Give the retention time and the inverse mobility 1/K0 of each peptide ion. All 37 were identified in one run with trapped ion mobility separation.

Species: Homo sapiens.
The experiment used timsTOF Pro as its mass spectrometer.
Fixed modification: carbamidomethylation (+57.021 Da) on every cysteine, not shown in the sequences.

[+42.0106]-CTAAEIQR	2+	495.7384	33.3	0.834
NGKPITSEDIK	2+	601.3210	19.6	0.911
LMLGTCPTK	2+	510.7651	35.6	0.851
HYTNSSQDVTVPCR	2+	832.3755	26.4	1.041
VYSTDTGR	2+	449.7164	10.9	0.807
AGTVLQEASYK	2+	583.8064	34.3	0.863
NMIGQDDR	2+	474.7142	19.3	0.824
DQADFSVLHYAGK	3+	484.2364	52.6	0.821
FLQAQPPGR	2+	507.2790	32.4	0.844
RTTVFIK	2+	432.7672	21.2	0.828
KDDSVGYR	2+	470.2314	2.9	0.804
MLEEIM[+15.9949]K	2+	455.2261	32.0	0.807
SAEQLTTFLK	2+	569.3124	56.5	0.891
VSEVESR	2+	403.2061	3.8	0.766
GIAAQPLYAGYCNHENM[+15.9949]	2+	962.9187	48.6	1.110
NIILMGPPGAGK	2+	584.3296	53.9	0.898
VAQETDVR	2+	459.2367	13.6	0.816
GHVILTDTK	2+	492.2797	18.7	0.859
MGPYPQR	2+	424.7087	21.7	0.766
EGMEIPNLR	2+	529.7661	49.7	0.854
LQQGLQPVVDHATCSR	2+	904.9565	36.9	1.120
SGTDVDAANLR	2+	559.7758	29.7	0.908
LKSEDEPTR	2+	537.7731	5.0	0.856
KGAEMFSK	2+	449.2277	13.2	0.785
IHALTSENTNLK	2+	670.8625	28.1	0.975
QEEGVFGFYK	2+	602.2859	57.0	0.901
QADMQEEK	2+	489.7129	1.1	0.835
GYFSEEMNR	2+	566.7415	37.8	0.893
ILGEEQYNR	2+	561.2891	30.5	0.899
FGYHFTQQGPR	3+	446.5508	35.7	0.777
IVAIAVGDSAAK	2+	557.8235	41.6	0.899
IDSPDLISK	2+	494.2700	40.7	0.842
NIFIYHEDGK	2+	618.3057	38.2	0.936
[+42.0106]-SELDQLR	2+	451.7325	49.9	0.832
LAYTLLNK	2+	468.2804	46.4	0.836
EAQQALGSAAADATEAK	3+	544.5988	36.6	0.890
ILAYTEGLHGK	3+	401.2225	34.0	0.771